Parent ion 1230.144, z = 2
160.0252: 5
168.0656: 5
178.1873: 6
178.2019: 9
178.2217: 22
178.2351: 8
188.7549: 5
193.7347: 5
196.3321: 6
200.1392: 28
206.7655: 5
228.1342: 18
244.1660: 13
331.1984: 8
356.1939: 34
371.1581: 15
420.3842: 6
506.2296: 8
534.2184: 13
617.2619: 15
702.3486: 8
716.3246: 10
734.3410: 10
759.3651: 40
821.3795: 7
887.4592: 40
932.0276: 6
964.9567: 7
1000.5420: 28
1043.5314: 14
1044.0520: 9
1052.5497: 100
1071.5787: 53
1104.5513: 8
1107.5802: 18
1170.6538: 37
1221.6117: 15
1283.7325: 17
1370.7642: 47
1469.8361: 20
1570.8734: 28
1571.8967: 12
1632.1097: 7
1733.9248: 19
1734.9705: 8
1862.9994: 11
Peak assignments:
200.1392: a2
228.1342: b2
244.1660: y2
331.1984: y3
356.1939: b3
371.1581: PGSE internal
534.2184: PGSEY internal
702.3486: y6
759.3651: y7
887.4592: y8
1000.5420: y9
1052.5497: y20 2+
1071.5787: y10
1107.5802: y21-H2O 2+
1170.6538: y11
1283.7325: y12
1370.7642: y13
1469.8361: y14
1570.8734: y15
1862.9994: y17
Proposed peptide: NLQPGSEYTVSLVAIKGNQESPK
Assignment confidence: 99%
Modifications: none
Calculated monoisotopic mass: 2458.2704 Da
Share of listed intensity explained: 71%
Bond coverage: 15 of 22
Neutral mass: 2458.273 Da
Residues whose order the peaks leave open: N1-L2, P4-S6, E7-Y8, N18-E20, P22-K23

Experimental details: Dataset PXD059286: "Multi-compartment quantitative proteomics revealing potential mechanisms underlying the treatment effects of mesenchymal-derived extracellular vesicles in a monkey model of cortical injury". Taxon: Macaca mulatta. Experimental condition: material: depleted plasma; health: cortical injury of primary motor cortex; time: 14 days after injury (before second infusion). The sample was digested using trypsin. Fragmentation was carried out by HCD, with Orbitrap Fusion Lumos as the instrument.